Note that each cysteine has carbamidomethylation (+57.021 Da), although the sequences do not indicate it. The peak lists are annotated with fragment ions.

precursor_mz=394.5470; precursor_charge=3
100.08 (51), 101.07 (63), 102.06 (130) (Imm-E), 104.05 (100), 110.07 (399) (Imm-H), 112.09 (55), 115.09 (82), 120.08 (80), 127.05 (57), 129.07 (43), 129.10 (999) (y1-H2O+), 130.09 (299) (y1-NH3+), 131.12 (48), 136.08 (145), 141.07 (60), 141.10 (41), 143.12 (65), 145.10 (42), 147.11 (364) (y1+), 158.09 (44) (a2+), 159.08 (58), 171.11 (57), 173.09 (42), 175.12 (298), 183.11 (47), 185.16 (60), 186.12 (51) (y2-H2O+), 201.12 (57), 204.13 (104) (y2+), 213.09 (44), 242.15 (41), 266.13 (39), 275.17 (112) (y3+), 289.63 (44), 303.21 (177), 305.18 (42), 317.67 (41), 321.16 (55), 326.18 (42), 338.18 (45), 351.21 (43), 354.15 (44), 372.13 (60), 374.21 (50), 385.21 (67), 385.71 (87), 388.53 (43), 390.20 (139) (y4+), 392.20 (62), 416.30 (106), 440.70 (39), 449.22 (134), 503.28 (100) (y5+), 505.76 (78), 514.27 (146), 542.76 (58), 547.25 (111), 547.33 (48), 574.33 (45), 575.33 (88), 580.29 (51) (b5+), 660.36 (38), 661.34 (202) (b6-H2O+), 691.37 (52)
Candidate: ANHKEVLDAGK - 0.99
Modified residues: none | Cleavages seen: 6 of 10 | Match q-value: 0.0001 | Source protein: Purine nucleoside phosphorylase (Pnp2, Q9D8C9) | Protein's organism: Mus musculus | Order not fixed by the main ion series: A1-E5

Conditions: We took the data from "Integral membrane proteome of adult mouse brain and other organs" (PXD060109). This one is from Mus musculus. Conditions of this sample: genotype: wild type; material: intestine; extract: integral membrane fraction (carbonate-extracted); time: adult. The protease here was trypsin.